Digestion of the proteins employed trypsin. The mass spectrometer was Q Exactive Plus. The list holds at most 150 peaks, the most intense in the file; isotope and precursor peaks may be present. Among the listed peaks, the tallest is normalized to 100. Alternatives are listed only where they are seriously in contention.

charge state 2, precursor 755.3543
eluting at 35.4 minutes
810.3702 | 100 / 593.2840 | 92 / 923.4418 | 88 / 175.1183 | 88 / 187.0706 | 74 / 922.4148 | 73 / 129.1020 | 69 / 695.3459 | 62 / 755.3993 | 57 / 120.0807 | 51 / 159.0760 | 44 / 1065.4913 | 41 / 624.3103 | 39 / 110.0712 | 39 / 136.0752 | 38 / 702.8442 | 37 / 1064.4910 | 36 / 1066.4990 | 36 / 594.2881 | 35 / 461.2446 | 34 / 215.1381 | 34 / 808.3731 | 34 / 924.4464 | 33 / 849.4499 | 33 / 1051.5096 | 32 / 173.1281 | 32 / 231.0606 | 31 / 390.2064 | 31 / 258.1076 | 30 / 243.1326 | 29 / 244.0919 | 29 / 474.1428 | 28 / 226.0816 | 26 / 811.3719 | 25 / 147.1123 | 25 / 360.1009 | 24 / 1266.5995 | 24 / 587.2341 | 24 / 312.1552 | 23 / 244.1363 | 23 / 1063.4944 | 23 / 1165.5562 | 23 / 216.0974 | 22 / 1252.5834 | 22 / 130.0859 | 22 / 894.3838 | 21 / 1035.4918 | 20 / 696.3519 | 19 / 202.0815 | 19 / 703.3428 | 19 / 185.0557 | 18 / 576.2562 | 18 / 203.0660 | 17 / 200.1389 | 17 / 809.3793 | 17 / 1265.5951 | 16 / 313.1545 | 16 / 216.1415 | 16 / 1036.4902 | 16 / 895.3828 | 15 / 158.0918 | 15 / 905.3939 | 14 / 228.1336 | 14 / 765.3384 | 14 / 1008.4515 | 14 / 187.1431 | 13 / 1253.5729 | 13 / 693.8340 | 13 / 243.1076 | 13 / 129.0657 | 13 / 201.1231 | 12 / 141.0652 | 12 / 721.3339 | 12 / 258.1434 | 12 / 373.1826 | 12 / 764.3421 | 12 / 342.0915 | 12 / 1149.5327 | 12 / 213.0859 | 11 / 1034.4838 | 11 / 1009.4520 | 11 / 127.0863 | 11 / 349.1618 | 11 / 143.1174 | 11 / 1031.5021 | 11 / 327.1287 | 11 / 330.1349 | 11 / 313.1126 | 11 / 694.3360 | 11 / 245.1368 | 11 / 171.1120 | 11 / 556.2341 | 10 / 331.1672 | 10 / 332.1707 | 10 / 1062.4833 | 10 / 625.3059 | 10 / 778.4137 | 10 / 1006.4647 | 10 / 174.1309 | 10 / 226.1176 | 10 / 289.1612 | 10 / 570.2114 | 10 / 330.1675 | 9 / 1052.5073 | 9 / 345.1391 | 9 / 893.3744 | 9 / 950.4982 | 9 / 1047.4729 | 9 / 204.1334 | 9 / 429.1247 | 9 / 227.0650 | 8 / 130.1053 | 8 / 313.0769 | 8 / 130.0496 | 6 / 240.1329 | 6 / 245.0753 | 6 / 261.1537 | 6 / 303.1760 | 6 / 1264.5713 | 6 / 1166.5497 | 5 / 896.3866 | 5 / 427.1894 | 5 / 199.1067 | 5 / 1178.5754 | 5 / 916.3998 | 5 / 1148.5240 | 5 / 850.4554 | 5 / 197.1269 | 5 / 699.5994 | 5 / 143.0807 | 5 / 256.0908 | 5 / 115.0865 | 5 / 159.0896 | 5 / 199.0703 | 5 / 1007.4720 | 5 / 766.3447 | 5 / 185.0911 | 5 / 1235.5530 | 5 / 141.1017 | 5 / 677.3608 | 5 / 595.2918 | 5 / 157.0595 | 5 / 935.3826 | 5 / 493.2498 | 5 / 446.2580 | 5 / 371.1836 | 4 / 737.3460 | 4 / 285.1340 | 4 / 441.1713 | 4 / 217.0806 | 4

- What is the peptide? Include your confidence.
  DAASNQLDAYASQR (prob. 0.90)

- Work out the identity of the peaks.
  136.0752 is imm. Y; 158.0918 is y1-NH3+; 159.0760 is a2+; 175.1183 is y1+; 187.0706 is b2+; 258.1076 is b3+; 303.1760 is y2+; 327.1287 is b4-H2O+; 345.1391 is b4+; 373.1826 is y3-NH3+; 390.2064 is y3+; 441.1713 is b5-H2O+; 461.2446 is y4+; 570.2114 is b6-NH3+; 587.2341 is b6+; 624.3103 is y5+; 695.3459 is y6+; 696.3519 is y6+ 13C; 810.3702 is y7+; 811.3719 is y7+ 13C; 1034.4838 is y9-NH3+; 1051.5096 is y9+; 1052.5073 is y9+ 13C; 1148.5240 is y10-NH3+; 1165.5562 is y10+; 1166.5497 is y10+ 13C; 1235.5530 is y11-NH3+; 1252.5834 is y11+

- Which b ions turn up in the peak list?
  b2, b3, b4 and b6.

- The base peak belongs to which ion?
  At m/z 810.3702 the ion is y7+, which denotes the last 7 residues (DAYASQR), charge 1+.